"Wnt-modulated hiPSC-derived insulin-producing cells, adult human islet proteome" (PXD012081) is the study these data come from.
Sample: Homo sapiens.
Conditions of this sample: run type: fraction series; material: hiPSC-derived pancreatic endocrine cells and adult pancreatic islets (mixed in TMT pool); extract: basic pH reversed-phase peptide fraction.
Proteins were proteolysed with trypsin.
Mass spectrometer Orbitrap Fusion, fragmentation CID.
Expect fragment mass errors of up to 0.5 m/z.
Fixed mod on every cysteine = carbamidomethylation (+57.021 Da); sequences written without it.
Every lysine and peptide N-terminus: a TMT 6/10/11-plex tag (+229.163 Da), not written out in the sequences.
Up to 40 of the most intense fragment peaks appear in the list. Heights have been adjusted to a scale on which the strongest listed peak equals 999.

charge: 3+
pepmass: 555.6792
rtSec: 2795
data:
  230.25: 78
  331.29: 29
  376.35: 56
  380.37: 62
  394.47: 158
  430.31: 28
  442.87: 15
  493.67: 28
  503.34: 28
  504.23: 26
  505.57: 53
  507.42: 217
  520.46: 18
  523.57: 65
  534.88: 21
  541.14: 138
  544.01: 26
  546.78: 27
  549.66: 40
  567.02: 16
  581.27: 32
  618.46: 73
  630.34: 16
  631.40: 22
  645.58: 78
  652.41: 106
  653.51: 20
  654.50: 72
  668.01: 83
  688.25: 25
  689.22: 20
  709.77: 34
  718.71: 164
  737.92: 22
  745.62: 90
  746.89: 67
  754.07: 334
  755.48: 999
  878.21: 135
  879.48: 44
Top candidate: TVKPEFEK
ID confidence: almost certain
PTMs: only the fixed ones
Calculated monoisotopic mass: 1664.0117 Da
Bonds covered: 5 of 7
Source protein: Atrial natriuretic peptide receptor 3 (NPR3, P17342)
Position in protein: 327-334
Species: Homo sapiens
Observed mass: 1664.016 Da
Order not shown by the fragments: P4-E5, F6-E7
Explained peaks: 331.29: b1; 376.35: y1; 394.47: b3(2+); 430.31: b2; 507.42: b5(2+); 618.46: y6(2+); 645.58: b7(2+); 652.41: y3; 653.51: y3 13C; 668.01: y7(2+)